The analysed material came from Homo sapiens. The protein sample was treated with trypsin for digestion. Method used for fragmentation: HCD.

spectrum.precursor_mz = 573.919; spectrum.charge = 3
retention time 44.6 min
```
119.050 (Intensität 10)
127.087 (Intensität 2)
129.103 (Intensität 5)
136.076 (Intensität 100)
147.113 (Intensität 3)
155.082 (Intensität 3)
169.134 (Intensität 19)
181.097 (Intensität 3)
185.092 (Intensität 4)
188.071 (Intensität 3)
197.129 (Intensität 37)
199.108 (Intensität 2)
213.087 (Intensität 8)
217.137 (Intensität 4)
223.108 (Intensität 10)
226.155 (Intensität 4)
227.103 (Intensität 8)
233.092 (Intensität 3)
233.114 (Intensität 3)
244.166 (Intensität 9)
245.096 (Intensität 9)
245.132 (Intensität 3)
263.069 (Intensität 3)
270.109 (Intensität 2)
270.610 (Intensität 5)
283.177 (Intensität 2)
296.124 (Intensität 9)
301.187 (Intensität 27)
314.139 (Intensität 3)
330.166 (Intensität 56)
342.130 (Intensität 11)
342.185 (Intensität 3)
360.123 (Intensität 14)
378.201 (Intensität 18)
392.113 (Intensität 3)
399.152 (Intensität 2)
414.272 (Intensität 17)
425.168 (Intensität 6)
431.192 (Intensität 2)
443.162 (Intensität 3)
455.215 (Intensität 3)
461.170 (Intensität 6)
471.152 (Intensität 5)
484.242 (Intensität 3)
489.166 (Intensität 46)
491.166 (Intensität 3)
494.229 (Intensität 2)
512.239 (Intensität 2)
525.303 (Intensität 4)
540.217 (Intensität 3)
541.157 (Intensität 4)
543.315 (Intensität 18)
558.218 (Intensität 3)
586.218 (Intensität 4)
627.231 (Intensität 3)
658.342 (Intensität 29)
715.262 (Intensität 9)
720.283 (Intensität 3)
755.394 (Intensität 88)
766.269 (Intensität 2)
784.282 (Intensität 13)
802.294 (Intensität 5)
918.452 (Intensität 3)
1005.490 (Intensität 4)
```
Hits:
- PM[Oxidation]DEPESYPDEIGPK - 99%
Elemental formula: C74H110N16O29S; Theoretical neutral mass: 1718.7345 Da; Share of listed intensity explained: 72%; Cleavages seen: 13 of 14; Measured neutral mass: 1718.735 Da
Peak assignments: {"147.113": "y1", "244.166": "y2", "301.187": "y3", "414.272": "y4", "543.315": "y5", "658.342": "y6", "755.394": "y7", "378.201": "y7(2+)", "918.452": "y8", "1005.490": "y9", "245.096": "b2", "360.123": "b3", "489.166": "b4", "586.218": "b5", "715.262": "b6", "802.294": "b7", "129.103": "y1-H2O", "226.155": "y2-H2O", "283.177": "y3-H2O", "525.303": "y5-H2O", "181.097": "b2-CH4SO", "296.124": "b3-CH4SO", "425.168": "b4-CH4SO", "471.152": "b4-H2O", "784.282": "b7-H2O", "461.170": "a4", "127.087": "internal GP-CO", "155.082": "internal GP", "185.092": "internal PD-CO", "199.108": "internal EP-CO", "213.087": "internal PD", "227.103": "internal EP", "263.069": "internal M[Oxidation]D", "342.130": "internal DEP", "392.113": "internal M[Oxidation]DE", "455.215": "internal PDEI", "512.239": "internal PDEIG", "136.076": "imm(Y)"}